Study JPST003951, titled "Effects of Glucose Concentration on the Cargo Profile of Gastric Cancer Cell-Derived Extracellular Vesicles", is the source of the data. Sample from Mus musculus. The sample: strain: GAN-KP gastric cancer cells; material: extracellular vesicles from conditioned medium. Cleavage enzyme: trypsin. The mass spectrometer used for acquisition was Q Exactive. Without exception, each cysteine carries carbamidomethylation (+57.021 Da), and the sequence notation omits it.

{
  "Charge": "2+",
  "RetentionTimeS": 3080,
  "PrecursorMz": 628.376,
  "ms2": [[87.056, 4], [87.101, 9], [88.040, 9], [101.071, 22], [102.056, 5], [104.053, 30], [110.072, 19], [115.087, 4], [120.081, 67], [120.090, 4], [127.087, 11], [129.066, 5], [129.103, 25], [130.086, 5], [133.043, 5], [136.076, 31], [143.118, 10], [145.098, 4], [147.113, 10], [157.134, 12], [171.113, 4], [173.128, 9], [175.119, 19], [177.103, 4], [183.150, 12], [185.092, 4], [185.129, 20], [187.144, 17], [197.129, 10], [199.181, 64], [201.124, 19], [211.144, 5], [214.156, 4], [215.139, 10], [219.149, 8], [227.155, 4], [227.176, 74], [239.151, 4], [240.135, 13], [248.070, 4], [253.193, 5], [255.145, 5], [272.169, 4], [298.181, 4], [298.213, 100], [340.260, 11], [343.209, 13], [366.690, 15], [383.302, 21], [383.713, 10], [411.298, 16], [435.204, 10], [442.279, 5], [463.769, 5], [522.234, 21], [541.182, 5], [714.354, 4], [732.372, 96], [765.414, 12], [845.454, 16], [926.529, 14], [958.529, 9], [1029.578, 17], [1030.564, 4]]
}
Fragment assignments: y1 = 147.113, y3 = 435.204, y4 = 522.234, y6 = 732.372, y6++ = 366.690, y7 = 845.454, y9 = 1029.578, b2 = 227.176, b3 = 298.213, b4 = 411.298, y1-H2O = 129.103, y1-NH3 = 130.086, y6-H2O = 714.354, a2 = 199.181, a4 = 383.302, internal-LA-CO = 157.134, internal-LS-CO = 173.128, internal-LP-CO = 183.150, internal-LA = 185.129, internal-LS = 201.124, internal-LP = 211.144, internal-SC = 248.070, imm. Q = 101.071, imm. C(cam) = 133.043
Match: LLALLPLSCQK
Est. probability: 0.99
Close rivals: none in contention
PTMs: only the fixed ones
Formula: C57H102N14O15S
Calculated mass: 1254.7370 Da
Matched intensity: 59%
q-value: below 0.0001
From protein: Sodium-dependent multivitamin transporter (Slc5a6, Q5U4D8)
Position in protein: 567-577
Protein's organism: Mus musculus
Neutral mass: 1254.737 Da